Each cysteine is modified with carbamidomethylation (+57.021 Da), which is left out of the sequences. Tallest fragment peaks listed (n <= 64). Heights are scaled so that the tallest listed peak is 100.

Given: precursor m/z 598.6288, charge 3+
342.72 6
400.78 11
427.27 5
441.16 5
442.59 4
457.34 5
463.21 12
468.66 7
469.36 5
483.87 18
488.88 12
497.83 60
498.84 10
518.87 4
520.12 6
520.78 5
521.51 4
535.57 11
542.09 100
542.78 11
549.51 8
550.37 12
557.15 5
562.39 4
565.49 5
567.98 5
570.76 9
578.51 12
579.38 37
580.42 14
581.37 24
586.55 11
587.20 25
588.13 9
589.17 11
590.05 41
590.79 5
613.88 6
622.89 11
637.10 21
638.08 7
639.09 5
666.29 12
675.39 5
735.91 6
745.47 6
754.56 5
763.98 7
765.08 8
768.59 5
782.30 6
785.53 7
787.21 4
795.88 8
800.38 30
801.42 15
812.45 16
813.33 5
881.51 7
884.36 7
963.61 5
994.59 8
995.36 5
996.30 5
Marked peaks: 497.83 is b10^2, 579.38 is b11^2, 800.38 is y8, 637.10 is y7, 801.42 is y8 iso1, 666.29 is b13^2, 550.37 is y6, 488.88 is b10-18^2, 463.21 is y5, 400.78 is y8^2, 622.89 is b12^2, 994.59 is b10, 549.51 is y11^2, 795.88 is b16^2, 881.51 is b9, 638.08 is y7 iso1, 745.47 is b15^2, 457.34 is y9^2, 441.16 is b9^2
Call: GSQDHTAALLYSSGTTGK
Probability: 99%
Modified residues: none
Formula: C75H120N22O29
Monoisotopic mass: 1792.8592 Da
Explained intensity: 37%
Stretches of unproven order: G1-A7, A8-L9, G14-T15, G17-K18

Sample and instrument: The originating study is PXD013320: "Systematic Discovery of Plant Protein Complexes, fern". Sample: Ceratopteris richardii. The sample: run type: fraction series; material: frond extract; extract: native extract, size exclusion chromatography. Enzymatic digestion was performed using trypsin. The mass spectrometer was Orbitrap Fusion. Fragments were measured at unit resolution, so match them within 0.5 m/z.